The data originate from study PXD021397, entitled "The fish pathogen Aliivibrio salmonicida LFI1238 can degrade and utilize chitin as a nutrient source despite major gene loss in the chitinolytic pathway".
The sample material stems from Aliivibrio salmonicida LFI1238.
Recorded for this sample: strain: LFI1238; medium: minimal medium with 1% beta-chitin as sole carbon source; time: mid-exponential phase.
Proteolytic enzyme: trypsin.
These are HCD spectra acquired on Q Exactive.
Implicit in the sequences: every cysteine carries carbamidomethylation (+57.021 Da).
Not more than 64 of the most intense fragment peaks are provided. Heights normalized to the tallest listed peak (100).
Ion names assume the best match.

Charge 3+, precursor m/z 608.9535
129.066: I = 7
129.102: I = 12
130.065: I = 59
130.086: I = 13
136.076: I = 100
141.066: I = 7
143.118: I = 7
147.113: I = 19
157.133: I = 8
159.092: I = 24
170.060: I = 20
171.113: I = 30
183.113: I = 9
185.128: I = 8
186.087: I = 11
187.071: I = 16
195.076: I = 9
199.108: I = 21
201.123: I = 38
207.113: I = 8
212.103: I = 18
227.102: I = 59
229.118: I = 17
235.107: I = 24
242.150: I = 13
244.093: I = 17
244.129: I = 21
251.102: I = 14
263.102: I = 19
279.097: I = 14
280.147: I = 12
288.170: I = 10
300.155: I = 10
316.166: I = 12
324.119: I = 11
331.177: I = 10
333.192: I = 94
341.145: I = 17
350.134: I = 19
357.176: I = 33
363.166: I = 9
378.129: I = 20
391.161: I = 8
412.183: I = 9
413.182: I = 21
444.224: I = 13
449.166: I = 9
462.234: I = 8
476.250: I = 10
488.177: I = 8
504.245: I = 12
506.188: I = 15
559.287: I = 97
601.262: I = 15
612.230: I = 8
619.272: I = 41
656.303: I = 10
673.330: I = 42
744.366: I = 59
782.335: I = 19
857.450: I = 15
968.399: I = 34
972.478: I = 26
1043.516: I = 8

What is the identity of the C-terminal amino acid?
Lysine, i.e. K.

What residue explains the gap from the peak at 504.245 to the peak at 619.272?
Taking the difference yields 115.027, in agreement with aspartate (D), residue mass 115.027.

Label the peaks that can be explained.
int(GA) = 129.07; y1-18 = 129.10; y1-17 = 130.09; imm Y = 136.08; a2 = 143.12; y1 = 147.11; int(LA-28) = 157.13; imm W = 159.09; b2 = 171.11; int(LA) = 185.13; int(AN) = 186.09; int(AD) = 187.07; int(PE-28) = 199.11; int(DL-28) = 201.12; int(YA-28) = 207.11; int(NP) = 212.10; int(PE) = 227.10; int(DL) = 229.12; int(YA) = 235.11; b3 = 242.15; int(GAD) = 244.09; int(DY-28) = 251.10; int(DF) = 263.10; int(DY) = 279.10; y4^2+ = 280.15; int(ADL) = 300.16; y2-17 = 316.17; y2 = 333.19; int(NPE) = 341.15; int(DYA) = 350.13; b4 = 357.18; int(DFD) = 378.13; int(GADF) = 391.16; int(ANPE) = 412.18; int(PEW) = 413.18; y3-18 = 444.22; int(ADFD) = 449.17; y3 = 462.23; a5 = 476.25; b5 = 504.25; y4 = 559.29; b6-18 = 601.26; b6 = 619.27; y5-17 = 656.30; y5 = 673.33; y6 = 744.37; b7 = 782.34; y7 = 857.45; b9 = 968.40; y8 = 972.48; y9 = 1043.52

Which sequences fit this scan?
* LGADFDYADLANPEWK (99%)

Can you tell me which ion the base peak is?
Ion: imm Y. m/z: 136.076. Corresponds to the immonium ion of tyrosine.

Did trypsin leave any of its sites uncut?
None.

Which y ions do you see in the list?
y1, y2, y3, y4, y5, y6, y7, y8 and y9.